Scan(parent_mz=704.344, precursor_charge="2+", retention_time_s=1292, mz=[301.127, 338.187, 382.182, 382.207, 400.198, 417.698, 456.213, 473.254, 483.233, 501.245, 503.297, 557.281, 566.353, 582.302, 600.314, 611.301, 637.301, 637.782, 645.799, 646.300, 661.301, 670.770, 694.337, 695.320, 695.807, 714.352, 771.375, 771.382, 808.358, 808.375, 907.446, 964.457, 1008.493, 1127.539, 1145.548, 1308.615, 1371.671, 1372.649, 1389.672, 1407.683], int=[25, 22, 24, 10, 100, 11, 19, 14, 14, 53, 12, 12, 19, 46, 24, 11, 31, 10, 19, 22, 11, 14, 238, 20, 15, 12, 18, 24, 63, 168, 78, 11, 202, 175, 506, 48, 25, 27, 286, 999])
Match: VYHTVNGPAMYR - 99%
Modifications: none
Cleavages seen: 8 of 11
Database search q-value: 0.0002
Organism: Caulobacter vibrioides
Specificity: one end was not made by the enzyme
Stretches of unproven order: P8-M10, Y11-R12
Interpreted peaks:
m/z 1407.683: precursor
m/z 1145.548: y10
m/z 694.337: y6
m/z 1008.493: y9
m/z 1127.539: y10-H2O
m/z 808.375: y7
m/z 400.198: b3
m/z 907.446: y8
m/z 501.245: b4
m/z 1308.615: y11
m/z 582.302: b5-H2O
m/z 301.127: int(YH)
m/z 382.182: b3-H2O
m/z 600.314: b5
m/z 338.187: y2
m/z 646.300: y11-NH3++
m/z 645.799: y11-H2O++
m/z 771.375: b7
m/z 473.254: a4
m/z 483.233: b4-H2O
m/z 714.352: b6

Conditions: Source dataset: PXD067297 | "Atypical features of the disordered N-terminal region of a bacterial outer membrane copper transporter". Sample from Caulobacter vibrioides NA1000. Recorded for this sample: strain: NA1000; medium: PYE. Protease: trypsin. Data were collected on timsTOF Pro.